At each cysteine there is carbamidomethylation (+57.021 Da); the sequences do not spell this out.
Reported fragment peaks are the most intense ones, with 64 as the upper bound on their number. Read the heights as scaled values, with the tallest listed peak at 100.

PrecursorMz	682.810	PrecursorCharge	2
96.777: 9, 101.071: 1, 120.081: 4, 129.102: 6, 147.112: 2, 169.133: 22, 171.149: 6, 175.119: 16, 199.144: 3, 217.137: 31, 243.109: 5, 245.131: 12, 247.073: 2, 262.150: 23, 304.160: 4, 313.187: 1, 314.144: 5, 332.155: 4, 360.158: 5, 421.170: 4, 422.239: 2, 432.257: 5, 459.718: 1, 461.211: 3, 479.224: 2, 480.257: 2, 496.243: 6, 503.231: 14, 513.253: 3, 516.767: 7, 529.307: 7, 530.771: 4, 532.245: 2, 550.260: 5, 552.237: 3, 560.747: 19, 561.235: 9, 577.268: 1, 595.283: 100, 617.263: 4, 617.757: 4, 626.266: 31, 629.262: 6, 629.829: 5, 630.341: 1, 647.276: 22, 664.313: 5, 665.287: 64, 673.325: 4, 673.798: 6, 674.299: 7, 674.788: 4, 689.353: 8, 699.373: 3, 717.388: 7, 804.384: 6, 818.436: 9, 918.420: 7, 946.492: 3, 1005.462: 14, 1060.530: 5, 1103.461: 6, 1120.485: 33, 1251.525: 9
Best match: IMDSNDQEKER
Confidence: 0.99
Next best: none found
Elemental formula: C53H89N17O23S
Theoretical neutral mass: 1363.6038 Da
Bonds covered: 9 of 10
Measured neutral mass: 1363.605 Da
Residues the ladder does not order: Q7-E8
Identified fragments:
y9+	1120.49
a2+	217.14
y10++	626.27
y9++	560.75
y1+	175.12
y8++	503.23
y8+	1005.46
b2+	245.13
b5+	561.24
y10+	1251.53
y5+	689.35
y7+	918.42
prec-NH3++	674.30
prec-H2O++	673.80
y6+	804.38
y9-NH3+	1103.46
y3+	432.26
b3+	360.16
y2+	304.16
y10-NH3++	617.76
y10-H2O++	617.26
y9-NH3++	552.24
int MD	247.07
immonium Q	101.07
y7++	459.72

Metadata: Recorded for this sample: organism: Synechococcus; treatment: cyanophage infection. Protease for the digest: trypsin. Run on Q Exactive, fragmented with HCD.